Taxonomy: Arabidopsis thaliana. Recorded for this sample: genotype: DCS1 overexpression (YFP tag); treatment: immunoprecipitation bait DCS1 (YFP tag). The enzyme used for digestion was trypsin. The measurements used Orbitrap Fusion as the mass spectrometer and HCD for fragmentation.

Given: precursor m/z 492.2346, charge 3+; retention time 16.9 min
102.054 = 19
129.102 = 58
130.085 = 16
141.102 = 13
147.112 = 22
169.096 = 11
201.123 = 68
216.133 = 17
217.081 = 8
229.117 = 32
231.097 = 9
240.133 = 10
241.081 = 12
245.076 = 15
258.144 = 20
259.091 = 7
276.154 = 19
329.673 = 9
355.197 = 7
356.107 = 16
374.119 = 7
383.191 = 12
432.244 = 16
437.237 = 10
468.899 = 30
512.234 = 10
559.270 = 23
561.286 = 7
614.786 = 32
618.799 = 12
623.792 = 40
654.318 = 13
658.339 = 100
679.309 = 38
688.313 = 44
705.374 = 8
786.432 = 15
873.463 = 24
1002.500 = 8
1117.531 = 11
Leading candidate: VEEDESKPEGVEK (prob. 0.99)
Precursor mass error: -1.0 ppm; Explained intensity: 89%; Backbone bonds with an ion: 11 of 12; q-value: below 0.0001; Observed mass: 1473.682 Da; Order not shown by the fragments: G10-V11
Explained peaks: 102.054 is Imm-E, 129.102 is y1-18, 130.085 is y1-17, 147.112 is y1, 201.123 is a2, 216.133 is internal-SK, 217.081 is internal-ES, 229.117 is b2, 231.097 is internal-EE-28, 241.081 is internal-EE-18, 245.076 is internal-ED, 258.144 is y2-18, 259.091 is internal-EE, 276.154 is y2, 329.673 is y6(2+), 355.197 is internal-KPE, 356.107 is internal-EED-18, 374.119 is internal-EED, 383.191 is internal-PEGV, 432.244 is y4, 437.237 is y8(2+), 512.234 is internal-PEGVE, 559.270 is y10(2+), 561.286 is y5, 614.786 is y11-18(2+), 623.792 is y11(2+), 658.339 is y6, 679.309 is y12-18(2+), 688.313 is y12(2+), 786.432 is y7, 873.463 is y8, 1002.500 is y9, 1117.531 is y10